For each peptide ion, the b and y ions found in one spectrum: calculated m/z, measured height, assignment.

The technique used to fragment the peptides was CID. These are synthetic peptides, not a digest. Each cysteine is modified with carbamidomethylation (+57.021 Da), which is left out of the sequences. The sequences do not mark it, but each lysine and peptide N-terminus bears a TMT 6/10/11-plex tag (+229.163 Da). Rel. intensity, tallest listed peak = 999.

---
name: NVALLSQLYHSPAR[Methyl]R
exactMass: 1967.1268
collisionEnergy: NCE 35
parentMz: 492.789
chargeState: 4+
peak_mz: [175.119, 200.791, 300.682, 338.526, 344.213, 345.236, 369.212, 381.212, 410.223, 416.273, 443.282, 447.918, 450.744, 507.286, 513.326, 514.319, 571.315, 598.679, 600.358, 614.831, 627.403, 671.373, 684.896, 727.915, 728.411, 740.487, 763.434, 827.519, 955.577]
ab: [20, 10, 60, 20, 30, 30, 70, 30, 330, 20, 300, 450, 360, 290, 50, 490, 490, 30, 10, 999, 809, 869, 20, 220, 280, 150, 10, 20, 20]
ion: ["y1", "y5+++", "y5++", "y8+++", "b1", "y2", "y6++", "y9+++", "y10+++", "y3", "b2", "y11+++", "y7++", "y8++", "y4", "b3", "y9++", "b14+++", "y5", "y10++", "b4", "y11++", "b10++", "y12++", "b11++", "b5", "y13++", "b6", "b7"]

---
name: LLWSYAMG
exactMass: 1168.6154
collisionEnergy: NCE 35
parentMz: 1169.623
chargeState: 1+
peak_mz: [343.254, 456.338, 642.418, 729.450, 892.513, 963.550, 1094.591]
ab: [210, 683, 631, 736, 526, 999, 263]
ion: ["b1", "b2", "b3", "b4", "b5", "b6", "b7"]

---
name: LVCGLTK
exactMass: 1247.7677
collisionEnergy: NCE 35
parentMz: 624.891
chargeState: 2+
peak_mz: [343.254, 376.276, 442.323, 477.323, 590.407, 602.353, 647.429, 659.375, 772.459, 807.460, 873.507, 906.528]
ab: [689, 280, 609, 380, 120, 480, 470, 130, 270, 999, 160, 909]
ion: ["b1", "y1", "b2", "y2", "y3", "b3", "y4", "b4", "b5", "y5", "b6", "y6"]

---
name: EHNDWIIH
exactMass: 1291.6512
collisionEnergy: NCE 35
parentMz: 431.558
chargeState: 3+
peak_mz: [156.077, 248.639, 269.161, 284.666, 305.661, 342.179, 359.213, 363.174, 382.245, 399.201, 456.214, 467.730, 496.272, 512.756, 568.324, 569.298, 610.315, 683.351, 725.342, 797.394, 911.421, 1024.505]
ab: [253, 276, 149, 46, 218, 57, 241, 655, 230, 999, 528, 46, 299, 850, 482, 390, 23, 161, 34, 34, 11, 23]
ion: ["y1", "b2++", "y2", "y4++", "b3++", "y5++", "b1", "b4++", "y3", "y6++", "b5++", "y7++", "b2", "b6++", "y4", "b7++", "b3", "y5", "b4", "y6", "b5", "b6"]

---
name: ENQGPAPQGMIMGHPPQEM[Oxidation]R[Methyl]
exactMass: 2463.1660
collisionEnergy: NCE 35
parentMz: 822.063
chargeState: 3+
peak_mz: [336.170, 345.666, 359.213, 394.192, 462.721, 473.256, 491.232, 556.752, 593.271, 601.314, 613.294, 658.336, 678.815, 690.324, 707.325, 755.389, 771.355, 787.377, 826.426, 839.406, 855.400, 887.932, 903.926, 923.478, 924.436, 932.437, 936.458, 981.457, 996.466, 1000.488, 1051.537, 1053.488, 1065.009, 1108.558, 1112.498, 1138.527, 1225.582, 1239.599, 1352.683, 1413.644, 1483.724, 1540.745, 1541.702, 1677.804]
ab: [60, 10, 50, 140, 40, 60, 40, 50, 20, 130, 50, 170, 50, 110, 110, 110, 140, 999, 310, 380, 30, 70, 30, 50, 70, 80, 10, 130, 20, 50, 180, 90, 440, 100, 130, 60, 40, 130, 100, 30, 90, 150, 120, 60]
ion: ["y2", "y5++", "b1", "y6++", "y7++", "b2", "y8++", "y9++", "y4", "b3", "y10++", "b4", "y11++", "y5", "y12++", "b5", "y13++", "y6", "b6", "b14++", "y15++", "b15++", "y16++", "b7", "y7", "y17++", "b16++", "y8", "y18++", "b17++", "b8", "y19++", "b18++", "b9", "y9", "b19++", "y10", "b10", "b11", "y12", "b12", "b13", "y13", "b14"]

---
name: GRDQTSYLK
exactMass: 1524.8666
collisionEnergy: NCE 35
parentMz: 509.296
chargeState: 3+
peak_mz: [188.642, 222.150, 245.184, 279.664, 287.192, 326.715, 343.693, 370.231, 376.276, 394.217, 420.755, 437.733, 443.293, 484.784, 489.360, 519.264, 542.298, 558.320, 575.806, 620.348, 652.423, 686.378, 739.455, 787.426, 840.503, 968.561, 1037.521, 1150.605]
ab: [18, 526, 35, 456, 53, 35, 158, 35, 981, 158, 193, 210, 35, 105, 841, 140, 53, 140, 298, 70, 456, 999, 263, 18, 123, 105, 35, 35]
ion: ["y1++", "b2++", "y2++", "b3++", "b1", "y3++", "b4++", "y4++", "y1", "b5++", "y5++", "b6++", "b2", "y6++", "y2", "b7++", "y7++", "b3", "b8++", "y8++", "y3", "b4", "y4", "b5", "y5", "y6", "b7", "b8"]

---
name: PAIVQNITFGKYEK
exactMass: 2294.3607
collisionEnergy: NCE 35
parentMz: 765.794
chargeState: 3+
peak_mz: [327.223, 376.276, 398.260, 505.318, 511.344, 513.323, 541.834, 610.413, 615.368, 665.892, 668.382, 722.434, 738.471, 779.456, 814.500, 843.485, 852.514, 893.019, 896.032, 949.561, 960.553, 965.598, 985.080, 1025.640, 1066.646, 1082.661, 1213.714, 1229.729, 1270.736, 1330.777, 1443.861, 1557.904, 1627.994, 1685.963, 1785.031]
ab: [10, 669, 410, 220, 609, 100, 220, 440, 330, 999, 390, 370, 889, 250, 410, 490, 380, 839, 180, 250, 330, 230, 260, 210, 160, 360, 40, 190, 30, 220, 40, 50, 40, 30, 10]
ion: ["b1", "y1", "b2", "y2", "b3", "y4++", "y5++", "b4", "y6++", "y7++", "y3", "y8++", "b5", "y9++", "b11++", "y10++", "b6", "y11++", "b12++", "y12++", "b13++", "b7", "y13++", "y4", "b8", "y5", "b9", "y6", "b10", "y7", "y8", "y9", "b11", "y10", "y11"]

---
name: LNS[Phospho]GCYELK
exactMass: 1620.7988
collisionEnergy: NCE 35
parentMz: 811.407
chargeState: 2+
peak_mz: [343.254, 376.276, 457.297, 471.252, 489.360, 499.763, 583.262, 618.402, 624.296, 640.283, 681.317, 781.466, 841.348, 941.496, 998.518, 1004.411, 1133.454, 1165.516, 1246.538, 1279.559]
ab: [110, 290, 150, 10, 360, 10, 130, 150, 20, 10, 50, 210, 70, 40, 999, 90, 210, 80, 150, 50]
ion: ["b1", "y1", "b2", "y5++", "y2", "y6++", "y7++", "y3", "b3", "y8++", "b4", "y4", "b5", "y5", "y6", "b6", "b7", "y7", "b8", "y8"]

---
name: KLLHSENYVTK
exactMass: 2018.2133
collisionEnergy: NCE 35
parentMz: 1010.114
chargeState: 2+
peak_mz: [376.276, 477.323, 576.392, 583.869, 587.428, 603.819, 640.890, 660.361, 700.512, 716.904, 722.422, 739.455, 771.956, 813.596, 822.480, 853.498, 950.655, 982.541, 1037.687, 1069.573, 1166.730, 1206.632, 1280.773, 1319.716, 1432.800, 1443.836, 1542.904, 1643.952]
ab: [270, 559, 320, 40, 849, 10, 120, 40, 719, 20, 330, 220, 270, 999, 150, 569, 819, 340, 160, 949, 450, 909, 240, 440, 509, 320, 519, 170]
ion: ["y1", "y2", "y3", "b6++", "b1", "y8++", "b7++", "y9++", "b2", "y10++", "b8++", "y4", "b9++", "b3", "b10++", "y5", "b4", "y6", "b5", "y7", "b6", "y8", "b7", "y9", "y10", "b8", "b9", "b10"]